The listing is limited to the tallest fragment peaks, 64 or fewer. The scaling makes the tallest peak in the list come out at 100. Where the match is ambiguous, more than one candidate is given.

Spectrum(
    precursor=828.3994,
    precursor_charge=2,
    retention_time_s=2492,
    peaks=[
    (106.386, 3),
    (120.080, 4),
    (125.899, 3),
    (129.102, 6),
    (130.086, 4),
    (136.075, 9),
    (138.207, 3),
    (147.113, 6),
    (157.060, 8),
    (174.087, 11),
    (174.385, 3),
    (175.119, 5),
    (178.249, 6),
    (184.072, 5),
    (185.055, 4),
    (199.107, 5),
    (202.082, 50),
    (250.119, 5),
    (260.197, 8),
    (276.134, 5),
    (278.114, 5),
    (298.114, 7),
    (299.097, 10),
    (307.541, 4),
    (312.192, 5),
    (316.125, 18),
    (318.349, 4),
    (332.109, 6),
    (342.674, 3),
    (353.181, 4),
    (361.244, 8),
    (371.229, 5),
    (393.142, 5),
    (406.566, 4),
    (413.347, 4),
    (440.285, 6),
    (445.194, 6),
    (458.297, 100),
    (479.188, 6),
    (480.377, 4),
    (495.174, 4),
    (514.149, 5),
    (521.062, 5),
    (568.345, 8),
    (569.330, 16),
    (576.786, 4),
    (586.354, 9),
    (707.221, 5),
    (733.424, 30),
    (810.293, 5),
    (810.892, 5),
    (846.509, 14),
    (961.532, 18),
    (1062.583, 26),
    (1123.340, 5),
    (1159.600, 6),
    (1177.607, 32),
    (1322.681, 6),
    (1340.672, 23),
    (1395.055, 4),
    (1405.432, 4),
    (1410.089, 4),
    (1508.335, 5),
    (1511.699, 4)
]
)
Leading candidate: NSNYDTDIFQPTIK 0.99
Elemental formula: C73H110N18O26
Monoisotopic mass: 1654.7839 Da
Precursor mass error: +0.2 ppm
Bond coverage: 12 of 13
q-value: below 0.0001
From protein: Alanine--tRNA ligase (alaS, A0AAD1BIR5)
Location: 266-279
Order not fixed by the main ion series: N1-S2
Labelled peaks:
120.08: F immonium
129.10: y1-18
130.09: y1-17
136.08: Y immonium
147.11: y1
174.09: a2
184.07: b2-18
185.06: b2-17
199.11: internal PT
202.08: b2
250.12: internal NY-28
260.20: y2
276.13: internal FQ
278.11: internal NY
298.11: b3-18
299.10: b3-17
312.19: internal PTI
316.13: b3
332.11: internal DTD
361.24: y3
393.14: internal NYD
440.29: y4-18
445.19: internal DTDI
458.30: y4
479.19: b4
495.17: internal YDTD
568.35: y5-18
569.33: y5-17
586.35: y5
733.42: y6
810.29: b7
846.51: y7
961.53: y8
1062.58: y9
1159.60: y10-18
1177.61: y10
1340.67: y11

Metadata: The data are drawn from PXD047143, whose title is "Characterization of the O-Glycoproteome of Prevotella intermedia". The sample is from Prevotella intermedia ATCC 25611 = DSM 20706. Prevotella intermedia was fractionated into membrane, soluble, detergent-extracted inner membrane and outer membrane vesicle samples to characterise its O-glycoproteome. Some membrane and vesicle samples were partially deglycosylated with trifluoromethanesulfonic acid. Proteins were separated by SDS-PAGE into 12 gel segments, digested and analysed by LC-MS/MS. Sample details: strain: ATCC 25611. The digest was prepared with trypsin. MS used: Orbitrap Fusion Lumos.